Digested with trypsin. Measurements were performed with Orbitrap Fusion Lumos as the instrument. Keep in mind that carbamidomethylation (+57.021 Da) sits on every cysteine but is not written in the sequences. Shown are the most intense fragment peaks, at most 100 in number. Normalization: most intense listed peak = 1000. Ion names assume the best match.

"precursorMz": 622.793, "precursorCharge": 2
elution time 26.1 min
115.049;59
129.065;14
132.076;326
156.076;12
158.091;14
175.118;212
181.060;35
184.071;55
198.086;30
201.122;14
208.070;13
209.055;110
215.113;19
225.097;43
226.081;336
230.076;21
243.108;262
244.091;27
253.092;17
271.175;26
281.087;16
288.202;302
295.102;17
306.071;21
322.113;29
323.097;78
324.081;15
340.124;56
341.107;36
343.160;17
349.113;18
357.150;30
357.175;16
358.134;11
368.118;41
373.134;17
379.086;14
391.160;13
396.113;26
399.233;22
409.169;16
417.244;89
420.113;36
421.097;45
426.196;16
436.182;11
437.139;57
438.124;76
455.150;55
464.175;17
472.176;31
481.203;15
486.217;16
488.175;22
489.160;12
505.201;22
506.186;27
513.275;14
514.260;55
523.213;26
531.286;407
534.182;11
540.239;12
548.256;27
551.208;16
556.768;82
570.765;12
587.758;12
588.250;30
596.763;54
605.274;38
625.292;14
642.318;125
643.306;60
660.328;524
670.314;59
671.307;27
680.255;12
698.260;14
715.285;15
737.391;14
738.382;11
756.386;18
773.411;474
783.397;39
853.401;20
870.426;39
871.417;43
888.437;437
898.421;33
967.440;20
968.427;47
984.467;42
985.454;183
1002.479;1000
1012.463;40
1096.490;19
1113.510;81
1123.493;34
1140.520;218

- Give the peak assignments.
  175.118 → y1 +R
288.202 → y2 +I
417.244 → y3 +E
531.286 → y4 +N
660.328 → y5 +E
773.411 → y6 +L
888.437 → y7 +D
1002.479 → y8 +N
243.108 → b2 +NQ
357.150 → b3 +N
472.176 → b4 +D
158.091 → y1-NH3
271.175 → y2-NH3
399.233 → y3-H2O
513.275 → y4-H2O
514.260 → y4-NH3
642.318 → y5-H2O
643.306 → y5-NH3
756.386 → y6-NH3
870.426 → y7-H2O
871.417 → y7-NH3
984.467 → y8-H2O
985.454 → y8-NH3
1113.510 → y9-NH3
556.768 → y9-H2O(2+)
225.097 → b2-H2O
226.081 → b2-NH3
340.124 → b3-NH3
455.150 → b4-NH3
215.113 → a2
230.076 → int ND
244.091 → int EN
343.160 → int NDL
357.175 → int LEN
358.134 → int QND
373.134 → int ENE
486.217 → int LENE

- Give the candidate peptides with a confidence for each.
  - NQNDLENEIR: 0.99